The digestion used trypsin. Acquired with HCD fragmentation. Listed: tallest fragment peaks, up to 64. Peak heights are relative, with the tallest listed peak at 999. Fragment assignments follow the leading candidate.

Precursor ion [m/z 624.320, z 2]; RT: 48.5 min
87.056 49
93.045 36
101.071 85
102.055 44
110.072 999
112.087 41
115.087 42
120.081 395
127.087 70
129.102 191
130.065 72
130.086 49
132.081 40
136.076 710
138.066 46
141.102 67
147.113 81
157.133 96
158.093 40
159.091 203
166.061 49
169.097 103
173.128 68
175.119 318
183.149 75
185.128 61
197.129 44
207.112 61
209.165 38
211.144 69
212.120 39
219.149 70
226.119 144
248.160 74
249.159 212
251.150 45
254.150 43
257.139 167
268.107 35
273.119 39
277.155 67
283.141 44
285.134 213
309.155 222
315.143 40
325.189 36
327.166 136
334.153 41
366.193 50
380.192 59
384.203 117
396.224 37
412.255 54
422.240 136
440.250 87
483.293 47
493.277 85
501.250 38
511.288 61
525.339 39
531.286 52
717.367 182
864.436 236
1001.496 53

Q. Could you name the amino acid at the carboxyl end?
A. R = arginine.

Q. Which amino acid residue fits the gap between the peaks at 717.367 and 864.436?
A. Observed difference: 147.069. Matching residue: phenylalanine (F). Residue mass: 147.068.

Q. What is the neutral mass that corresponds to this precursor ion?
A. The m/z less the proton mass (1.00728), all multiplied by 2, is 1246.625 Da.

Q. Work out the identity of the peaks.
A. 110.072 -> immonium H | 120.081 -> immonium F | 175.119 -> y1 | 864.436 -> y6 | 285.134 -> internal FH | 159.091 -> immonium W | 717.367 -> y5 | 257.139 -> y4-18^2 | 384.203 -> b3 | 101.071 -> immonium Q | 219.149 -> a2 | 1001.496 -> y7 | 531.286 -> y4 | 366.193 -> b3-18 | 334.153 -> internal FW | 112.087 -> immonium R-17 | 158.093 -> y1-17 | 315.143 -> internal WQ | 273.119 -> y2-17 | 501.250 -> y7^2

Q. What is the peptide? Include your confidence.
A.
* VFHFWQIDR: almost certain, 99%

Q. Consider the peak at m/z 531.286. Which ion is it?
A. The identity of the m/z 531.286 peak is y4: the last 4 residues (QIDR), charge 1+.

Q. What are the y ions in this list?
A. y1, y4, y5, y6 and y7.

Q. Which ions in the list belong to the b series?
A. b3.